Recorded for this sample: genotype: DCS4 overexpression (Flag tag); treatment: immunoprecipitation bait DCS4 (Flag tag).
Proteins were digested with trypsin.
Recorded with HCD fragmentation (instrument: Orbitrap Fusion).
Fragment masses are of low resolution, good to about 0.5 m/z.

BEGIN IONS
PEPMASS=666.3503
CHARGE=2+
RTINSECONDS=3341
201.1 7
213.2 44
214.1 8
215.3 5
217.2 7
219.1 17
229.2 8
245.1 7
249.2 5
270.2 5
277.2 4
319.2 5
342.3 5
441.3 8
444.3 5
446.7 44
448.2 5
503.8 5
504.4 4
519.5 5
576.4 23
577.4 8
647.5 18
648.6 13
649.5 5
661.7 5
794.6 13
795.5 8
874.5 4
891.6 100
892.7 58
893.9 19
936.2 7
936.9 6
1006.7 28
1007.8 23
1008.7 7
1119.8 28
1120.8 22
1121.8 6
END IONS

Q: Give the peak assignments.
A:
- y3 +SGR, 319.2
- y4 +E, 448.2
- y5 +A, 519.5
- y6 +G, 576.4
- y7 +A, 647.5
- y8 +F, 794.6
- y9 +P, 891.6
- y9 2+, 446.7
- y10 +D, 1006.7
- y10 2+, 503.8
- y11 +I, 1119.8
- b2 +VI, 213.2
- b4 +ID, 441.3
- y9-NH3, 874.5
- y6 13C, 577.4
- y9 13C, 892.7
- y11 13C, 1120.8

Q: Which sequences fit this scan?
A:
1) VIIDPFAGAESGR 0.99

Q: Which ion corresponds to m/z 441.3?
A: What appears at m/z 441.3 is b4, namely the first 4 residues (VIID), charge 1+.